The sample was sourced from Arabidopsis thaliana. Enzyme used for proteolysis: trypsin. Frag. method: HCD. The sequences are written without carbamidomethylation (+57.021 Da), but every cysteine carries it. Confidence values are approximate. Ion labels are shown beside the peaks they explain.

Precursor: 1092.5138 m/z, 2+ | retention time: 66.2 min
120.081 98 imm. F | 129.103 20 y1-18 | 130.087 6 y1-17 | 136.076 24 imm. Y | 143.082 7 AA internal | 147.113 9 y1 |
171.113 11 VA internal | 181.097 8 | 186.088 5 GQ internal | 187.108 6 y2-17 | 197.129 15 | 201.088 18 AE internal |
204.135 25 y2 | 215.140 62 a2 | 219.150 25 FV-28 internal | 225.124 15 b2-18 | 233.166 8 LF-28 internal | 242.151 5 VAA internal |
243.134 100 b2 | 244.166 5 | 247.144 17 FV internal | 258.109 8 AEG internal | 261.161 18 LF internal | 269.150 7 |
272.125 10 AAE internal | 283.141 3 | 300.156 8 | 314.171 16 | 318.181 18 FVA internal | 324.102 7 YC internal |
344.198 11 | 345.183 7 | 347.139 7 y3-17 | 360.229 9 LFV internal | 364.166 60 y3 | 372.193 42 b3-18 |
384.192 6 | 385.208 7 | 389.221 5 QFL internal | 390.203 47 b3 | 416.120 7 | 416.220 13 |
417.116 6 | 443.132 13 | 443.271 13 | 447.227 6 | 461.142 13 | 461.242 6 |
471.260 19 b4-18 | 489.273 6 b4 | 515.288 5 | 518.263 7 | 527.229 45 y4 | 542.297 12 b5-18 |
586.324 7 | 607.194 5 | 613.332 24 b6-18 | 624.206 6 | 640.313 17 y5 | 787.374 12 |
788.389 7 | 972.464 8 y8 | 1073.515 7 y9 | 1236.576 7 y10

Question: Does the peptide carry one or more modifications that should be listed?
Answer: No, there is none to report.

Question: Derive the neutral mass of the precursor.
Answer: From (m/z − 1.00728) × 2 we get 2183.013 Da.

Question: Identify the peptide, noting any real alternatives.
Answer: ELFVAAEGMYTGQFLYCGK (99%)

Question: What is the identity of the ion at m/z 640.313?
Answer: m/z 640.313 is due to y5, that is, the last 5 residues (LYCGK), charge 1+.

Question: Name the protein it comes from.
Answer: Large ribosomal subunit protein uL2z (RPL8A, P46286), residues 74 to 92; the same sequence is also encoded elsewhere (other genes: 1).